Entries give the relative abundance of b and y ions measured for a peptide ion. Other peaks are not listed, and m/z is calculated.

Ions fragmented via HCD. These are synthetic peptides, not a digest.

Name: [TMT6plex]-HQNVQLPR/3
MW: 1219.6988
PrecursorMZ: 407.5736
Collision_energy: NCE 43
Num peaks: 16
136.589 20 y2++
175.119 440 y1
184.118 310 b1++
193.132 90 y3++
248.147 300 b2++
272.172 400 y2
305.169 160 b3++
354.703 40 b4++
367.229 999 b1
385.256 220 y3
495.288 300 b2
513.314 250 y4
609.331 120 b3
612.383 80 y5
708.399 20 b4
726.426 30 y6

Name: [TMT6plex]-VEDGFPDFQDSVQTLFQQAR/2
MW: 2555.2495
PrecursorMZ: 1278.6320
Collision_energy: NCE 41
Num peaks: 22
175.119 230 y1
246.156 80 y2
329.239 430 b1
374.215 90 y3
458.281 370 b2
502.273 80 y4
573.308 999 b3
630.330 579 b4
649.342 110 y5
762.426 90 y6
777.398 410 b5
863.473 80 y7
989.478 230 b7
991.532 60 y8
1090.600 40 y9
1136.546 40 b8
1177.632 280 y10
1292.659 40 y11
1379.632 20 b10
1420.718 20 y12
1567.786 60 y13
1779.866 20 y15

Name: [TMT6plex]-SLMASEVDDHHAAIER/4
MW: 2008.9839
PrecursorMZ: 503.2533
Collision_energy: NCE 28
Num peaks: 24
175.119 120 y1
304.162 40 y2
317.202 80 b1
348.693 100 y6++
388.191 60 y10+++
417.222 260 y7++
430.286 959 b2
460.216 150 y12+++
474.736 110 y8++
488.283 170 y4
532.249 539 y9++
559.320 310 y5
561.327 999 b3
581.784 979 y10++
632.364 529 b4
646.305 450 y11++
689.821 839 y12++
696.379 270 y6
719.396 150 b5
725.339 300 y13++
726.343 100 b11++
833.438 60 y7
848.439 130 b6
1063.492 60 y9

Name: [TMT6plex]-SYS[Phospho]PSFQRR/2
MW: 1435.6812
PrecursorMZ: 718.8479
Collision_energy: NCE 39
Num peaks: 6
175.119 999 y1
317.202 350 b1
331.220 20 y2
395.720 30 y6++
480.266 200 b2
790.432 150 y6

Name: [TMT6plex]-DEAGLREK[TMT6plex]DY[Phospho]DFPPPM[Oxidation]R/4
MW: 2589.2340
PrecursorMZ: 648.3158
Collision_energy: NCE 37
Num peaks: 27
175.119 180 y1
258.634 20 y4++
307.160 40 y5++
345.197 80 b1
419.207 20 y3
436.245 70 b6++
453.266 70 b8+++
474.240 110 b2
491.608 519 b9+++
500.767 30 b7++
516.260 70 y4
545.277 40 b3
572.618 40 b10+++
602.298 100 b4
610.961 999 b11+++
613.313 100 y5
659.984 470 b12+++
692.334 220 b13+++
706.341 30 y15+++
715.382 50 b5
724.685 40 b14+++
736.909 20 b9++
749.355 20 y16+++
760.381 80 y6
806.048 40 b16+++
915.937 60 b11++
989.472 40 b12++

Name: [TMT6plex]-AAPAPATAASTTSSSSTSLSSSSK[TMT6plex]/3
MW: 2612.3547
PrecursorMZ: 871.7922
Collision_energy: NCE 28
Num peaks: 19
376.276 193 y1
463.308 290 y2
540.334 387 b4
550.340 419 y3
637.372 580 y4
708.424 161 b6
724.404 999 y5
837.488 451 y6
880.509 290 b8
924.520 451 y7
951.546 322 b9
1025.568 258 y8
1038.578 226 b10
1112.600 322 y9
1139.626 129 b11
1199.632 290 y10
1286.664 161 y11
1327.706 129 b13
1373.696 258 y12